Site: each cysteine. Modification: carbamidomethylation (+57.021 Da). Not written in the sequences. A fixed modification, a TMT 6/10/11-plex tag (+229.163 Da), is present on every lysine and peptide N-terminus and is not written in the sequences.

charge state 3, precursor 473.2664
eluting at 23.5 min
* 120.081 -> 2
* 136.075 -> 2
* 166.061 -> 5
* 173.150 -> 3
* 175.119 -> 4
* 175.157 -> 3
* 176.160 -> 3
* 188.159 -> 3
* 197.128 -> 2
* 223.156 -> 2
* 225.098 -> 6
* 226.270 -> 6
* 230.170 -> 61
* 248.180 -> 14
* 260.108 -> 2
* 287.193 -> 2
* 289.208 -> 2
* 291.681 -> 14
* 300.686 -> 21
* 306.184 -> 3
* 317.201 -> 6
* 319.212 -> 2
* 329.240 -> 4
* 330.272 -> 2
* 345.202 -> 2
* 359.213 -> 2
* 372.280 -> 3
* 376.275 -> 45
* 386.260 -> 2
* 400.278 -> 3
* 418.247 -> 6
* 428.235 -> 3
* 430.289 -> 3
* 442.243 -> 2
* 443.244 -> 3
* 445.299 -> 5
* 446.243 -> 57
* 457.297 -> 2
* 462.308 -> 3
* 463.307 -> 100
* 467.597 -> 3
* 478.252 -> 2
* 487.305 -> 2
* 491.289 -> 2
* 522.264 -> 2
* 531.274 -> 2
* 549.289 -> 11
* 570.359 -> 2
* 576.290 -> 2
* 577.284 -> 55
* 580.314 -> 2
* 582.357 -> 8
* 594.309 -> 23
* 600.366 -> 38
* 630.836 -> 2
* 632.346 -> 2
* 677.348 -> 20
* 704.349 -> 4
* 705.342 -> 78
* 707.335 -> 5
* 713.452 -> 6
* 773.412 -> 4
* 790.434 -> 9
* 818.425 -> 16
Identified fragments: 376.275 y_1 +K | 463.307 y_2 +S | 600.366 y_3 +H | 300.686 y_3(2+) | 713.452 y_4 +I | 317.201 b_1 +S | 446.243 b_2 +E | 577.284 b_3 +M | 705.342 b_4 +Q | 818.425 b_5 +I | 445.299 y_2-18 | 582.357 y_3-18 | 291.681 y_3-18(2+) | 428.235 b_2-18 | 289.208 a_1 | 418.247 a_2 | 549.289 a_3 | 677.348 a_4 | 790.434 a_5 | 225.098 internal HS | 260.108 internal MQ | 230.170 cleaved tag
First choice: SEMQIHSK - 99%
Modified residues: only the fixed ones
Chemical formula: C55[13C]8H106N14[15N]2O18S
Monoisotopic mass: 1416.7801 Da
Intensity explained: 79%
Bonds covered: 7 of 7
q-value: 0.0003
Measured neutral mass: 1416.777 Da
Order not shown by the fragments: none

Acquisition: Species sampled: Homo sapiens. Conditions of this sample: strain: SaOS-2; material: osteosarcoma cells; tmt mix: MST4 overexpression and empty vector control, three replicates each. The digestion used trypsin. Mass spectrometer Orbitrap Fusion, fragmentation HCD.